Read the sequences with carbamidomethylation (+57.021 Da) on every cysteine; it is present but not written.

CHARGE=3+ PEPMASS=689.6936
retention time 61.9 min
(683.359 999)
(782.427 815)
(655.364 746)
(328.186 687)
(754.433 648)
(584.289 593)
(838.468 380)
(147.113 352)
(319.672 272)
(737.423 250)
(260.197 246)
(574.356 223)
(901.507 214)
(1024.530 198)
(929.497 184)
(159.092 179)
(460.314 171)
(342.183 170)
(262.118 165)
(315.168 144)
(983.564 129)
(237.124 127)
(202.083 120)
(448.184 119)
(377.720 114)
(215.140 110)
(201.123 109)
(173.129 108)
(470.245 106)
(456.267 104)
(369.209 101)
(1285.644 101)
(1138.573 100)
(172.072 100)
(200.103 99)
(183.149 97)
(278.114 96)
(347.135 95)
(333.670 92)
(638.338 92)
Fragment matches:
147.113,y1+
260.197,y2+
460.314,y4+
574.356,y5+
737.423,y6+
838.468,y7+
1024.530,y9+
1138.573,y10+
1285.644,y11+
200.103,b2+
470.245,b4+
584.289,b5+
683.359,b6+
342.183,b6++
782.427,b7+
929.497,b8+
333.670,b6-NH3++
655.364,a6+
754.433,a7+
172.072,int NG
173.129,int SL-CO
201.123,int SL
202.083,int NS
262.118,int FN
278.114,int YN
315.168,int NSL
448.184,int FNGE
Match: AQNRNVVFNGETYNSLIK
Estimated confidence: confident, 99%
Molecular formula: C90H143N27O29
Calculated mass: 2066.0545 Da
Explained intensity: 76%
Backbone bonds with an ion: 13 of 17
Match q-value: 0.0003
Protein's organism: Equus caballus
Measured neutral mass: 2066.059 Da
Residues the ladder does not order: A1-Q2, N3-R4, G10-E11, S15-L16

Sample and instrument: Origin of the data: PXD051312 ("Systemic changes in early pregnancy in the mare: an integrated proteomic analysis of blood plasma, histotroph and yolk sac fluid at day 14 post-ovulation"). The sample was taken from Equus caballus. The digesting enzyme was trypsin. Fragmentation was done with HCD.